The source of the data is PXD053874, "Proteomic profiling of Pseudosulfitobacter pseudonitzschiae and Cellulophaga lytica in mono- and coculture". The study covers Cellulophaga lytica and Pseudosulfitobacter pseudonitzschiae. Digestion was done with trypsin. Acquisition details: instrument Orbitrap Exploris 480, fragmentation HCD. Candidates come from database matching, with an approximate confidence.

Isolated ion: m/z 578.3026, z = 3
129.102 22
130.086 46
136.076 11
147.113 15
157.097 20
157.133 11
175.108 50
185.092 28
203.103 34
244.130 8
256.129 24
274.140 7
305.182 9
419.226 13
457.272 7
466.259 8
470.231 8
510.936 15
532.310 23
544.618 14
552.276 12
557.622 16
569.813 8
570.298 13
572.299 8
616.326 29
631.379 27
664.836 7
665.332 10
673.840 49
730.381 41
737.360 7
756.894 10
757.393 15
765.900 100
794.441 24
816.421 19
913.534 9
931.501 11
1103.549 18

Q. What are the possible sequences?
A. TTAIDKGDHYVLNGTK, probability 99%

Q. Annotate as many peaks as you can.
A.
  129.102 y1-H2O
  130.086 y1-NH3
  136.076 Y immonium
  147.113 y1
  175.108 a2
  185.092 b2-H2O
  203.103 b2
  244.130 DK internal
  256.129 b3-H2O
  274.140 b3
  305.182 y3
  419.226 y4
  466.259 y8(2+)
  470.231 b9(2+)
  510.936 y14(3+)
  532.310 y5
  544.618 y15(3+)
  552.276 y10(2+)
  572.299 precursor-H2O(3+)
  616.326 y11(2+)
  631.379 y6
  664.836 y12-H2O(2+)
  665.332 y12-NH3(2+)
  673.840 y12(2+)
  730.381 y13(2+)
  756.894 y14-H2O(2+)
  757.393 y14-NH3(2+)
  765.900 y14(2+)
  794.441 y7
  816.421 y15(2+)
  931.501 y8
  1103.549 y10